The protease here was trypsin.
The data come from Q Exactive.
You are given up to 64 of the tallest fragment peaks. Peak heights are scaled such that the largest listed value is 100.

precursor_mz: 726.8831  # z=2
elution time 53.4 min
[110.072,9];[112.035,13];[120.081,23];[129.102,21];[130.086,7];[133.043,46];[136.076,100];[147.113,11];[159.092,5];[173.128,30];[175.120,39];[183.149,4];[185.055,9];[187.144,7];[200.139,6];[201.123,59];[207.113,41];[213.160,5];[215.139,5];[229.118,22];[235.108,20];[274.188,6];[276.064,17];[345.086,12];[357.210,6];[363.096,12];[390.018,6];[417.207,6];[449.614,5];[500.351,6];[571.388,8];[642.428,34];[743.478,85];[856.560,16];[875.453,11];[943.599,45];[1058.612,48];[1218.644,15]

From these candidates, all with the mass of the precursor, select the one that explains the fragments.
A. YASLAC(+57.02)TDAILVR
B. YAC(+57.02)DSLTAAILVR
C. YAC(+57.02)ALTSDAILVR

Chosen: B (YAC(+57.02)DSLTAAILVR).

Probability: 99%
What each peak is: {"Imm-C(cam)": 133.043, "Imm-Y": 136.076, "SL-CO internal": 173.128, "y1": 175.120, "LT-CO internal": 187.144, "SL internal": 201.123, "a2": 207.113, "LV internal": 213.160, "LT internal": 215.139, "b2": 235.108, "y2": 274.188, "C(+57.02)D internal": 276.064, "C(+57.02)DS-H2O internal": 345.086, "LTAA internal": 357.210, "C(+57.02)DS internal": 363.096, "y4": 500.351, "y5": 571.388, "y6": 642.428, "y7": 743.478, "y8": 856.560, "y9": 943.599, "y10": 1058.612, "y11": 1218.644}